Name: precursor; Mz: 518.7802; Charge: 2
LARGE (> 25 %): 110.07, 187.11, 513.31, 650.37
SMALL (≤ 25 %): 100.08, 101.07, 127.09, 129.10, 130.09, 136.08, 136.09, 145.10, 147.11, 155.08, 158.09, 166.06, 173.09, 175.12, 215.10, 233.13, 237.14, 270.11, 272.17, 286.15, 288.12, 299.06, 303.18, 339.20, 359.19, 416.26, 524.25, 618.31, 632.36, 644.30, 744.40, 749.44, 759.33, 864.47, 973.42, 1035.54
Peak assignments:
| m/z | ion |
|---|---|
| 175.12 | y1 +R |
| 303.18 | y2 +Q |
| 416.26 | y3 +L |
| 513.31 | y4 +P |
| 650.37 | y5 +H |
| 749.44 | y6 +V |
| 864.47 | y7 +D |
| 173.09 | b2 +AT |
| 288.12 | b3 +D |
| 524.25 | b5 +VH |
| 158.09 | y1-NH3 |
| 286.15 | y2-NH3 |
| 155.08 | b2-H2O |
| 270.11 | b3-H2O |
| 145.10 | a2 |
| 187.11 | int. DV-CO |
| 215.10 | int. DV |
| 237.14 | int. VH |
| 339.20 | int. PLQ |
| 101.07 | imm Q |
| 110.07 | imm H |
Peptide call: ATDVHPLQR
Probability: 99%
Not ruled out: none in contention
Calculated monoisotopic mass: 1035.5461 Da
Mass error: -0.3 ppm
Cleavages seen: 7 of 8
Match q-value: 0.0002
Source protein: Helicase SRCAP (SRCAP, Q6ZRS2)
Protein positions: 932-940
Organism: Homo sapiens
Observed mass: 1035.546 Da
Order not shown by the fragments: A1-T2

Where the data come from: Source organism: Homo sapiens. Sample details: strain: HCT116 RAD21-mAID-mClover OsTIR1; material: chromatin-bound protein immunoprecipitate. The proteins underwent trypsin digestion. The spectra were recorded on Q Exactive. Multiply charged fragments may be listed at their singly charged m/z, since the data were charge-deconvoluted.